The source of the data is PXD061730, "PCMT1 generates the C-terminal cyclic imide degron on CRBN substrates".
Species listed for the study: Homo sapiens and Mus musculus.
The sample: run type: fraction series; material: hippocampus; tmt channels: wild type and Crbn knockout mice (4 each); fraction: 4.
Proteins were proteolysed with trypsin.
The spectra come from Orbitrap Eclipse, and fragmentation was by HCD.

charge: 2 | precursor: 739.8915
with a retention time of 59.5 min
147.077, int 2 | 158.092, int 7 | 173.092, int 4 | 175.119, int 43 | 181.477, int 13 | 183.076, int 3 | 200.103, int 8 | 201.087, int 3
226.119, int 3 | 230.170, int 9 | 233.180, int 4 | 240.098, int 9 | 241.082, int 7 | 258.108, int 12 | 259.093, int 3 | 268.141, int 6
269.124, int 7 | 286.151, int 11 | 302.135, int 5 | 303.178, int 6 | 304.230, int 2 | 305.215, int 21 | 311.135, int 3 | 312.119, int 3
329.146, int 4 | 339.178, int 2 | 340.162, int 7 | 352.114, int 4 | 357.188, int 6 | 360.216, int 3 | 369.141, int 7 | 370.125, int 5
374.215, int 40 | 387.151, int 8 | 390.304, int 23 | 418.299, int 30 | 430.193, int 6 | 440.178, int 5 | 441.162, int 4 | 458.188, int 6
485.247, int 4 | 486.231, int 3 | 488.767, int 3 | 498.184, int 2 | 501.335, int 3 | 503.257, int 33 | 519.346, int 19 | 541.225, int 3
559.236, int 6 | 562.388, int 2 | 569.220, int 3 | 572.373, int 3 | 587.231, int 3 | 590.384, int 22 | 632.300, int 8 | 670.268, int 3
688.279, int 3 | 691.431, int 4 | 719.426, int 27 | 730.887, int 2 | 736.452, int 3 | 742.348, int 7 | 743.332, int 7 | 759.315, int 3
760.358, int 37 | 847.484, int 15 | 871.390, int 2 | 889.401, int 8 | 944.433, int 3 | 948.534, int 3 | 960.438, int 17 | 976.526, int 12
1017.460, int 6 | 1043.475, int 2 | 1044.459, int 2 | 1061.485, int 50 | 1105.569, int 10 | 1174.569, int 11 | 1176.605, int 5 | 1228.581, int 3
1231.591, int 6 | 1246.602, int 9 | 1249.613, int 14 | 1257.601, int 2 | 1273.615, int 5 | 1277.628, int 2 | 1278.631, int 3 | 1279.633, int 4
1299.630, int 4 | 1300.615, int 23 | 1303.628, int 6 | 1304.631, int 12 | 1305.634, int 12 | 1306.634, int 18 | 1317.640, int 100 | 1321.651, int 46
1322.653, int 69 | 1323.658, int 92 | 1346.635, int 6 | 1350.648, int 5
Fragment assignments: 175.119 -> y1 +R, 303.178 -> y2 +Q, 374.215 -> y3 +A, 503.257 -> y4 +E, 632.300 -> y5 +E, 760.358 -> y6 +Q, 889.401 -> y7 +E, 960.438 -> y8 +A, 1061.485 -> y9 +T, 418.299 -> b1 +[+304.2071]-I, 519.346 -> b2 +T, 590.384 -> b3 +A, 719.426 -> b4 +E, 847.484 -> b5 +Q, 976.526 -> b6 +E, 1105.569 -> b7 +E, 1176.605 -> b8 +A, 158.092 -> y1-NH3, 286.151 -> y2-NH3, 357.188 -> y3-NH3, 485.247 -> y4-H2O, 486.231 -> y4-NH3, 742.348 -> y6-H2O, 743.332 -> y6-NH3, 871.390 -> y7-H2O, 1043.475 -> y9-H2O, 1044.459 -> y9-NH3, 501.335 -> b2-H2O, 572.373 -> b3-H2O, 390.304 -> a1, 562.388 -> a3, 691.431 -> a4, 948.534 -> a6, 730.887 -> parent-H2O^2+, 173.092 -> TA internal, 183.076 -> AE-H2O internal, 200.103 -> AQ internal, 201.087 -> AE internal, 240.098 -> EQ-H2O internal, 241.082 -> EE-H2O internal, 258.108 -> EQ internal, 259.093 -> EE internal, 302.135 -> TAE internal, 311.135 -> AEQ-H2O internal, 329.146 -> AEQ internal, 369.141 -> EQE-H2O internal, 387.151 -> EQE internal, 430.193 -> TAEQ internal, 458.188 -> AEQE internal, 305.215 -> tag ion
Best candidate: [+304.2071]-ITAEQEEAQR
ID confidence: 0.99
Other candidates: none
PTMs: a TMTpro tag on the N-terminus; Elemental formula: C55[13C]7H104N16[15N]2O23; Monoisotopic mass: 1477.7697 Da; Residues whose order the peaks leave open: none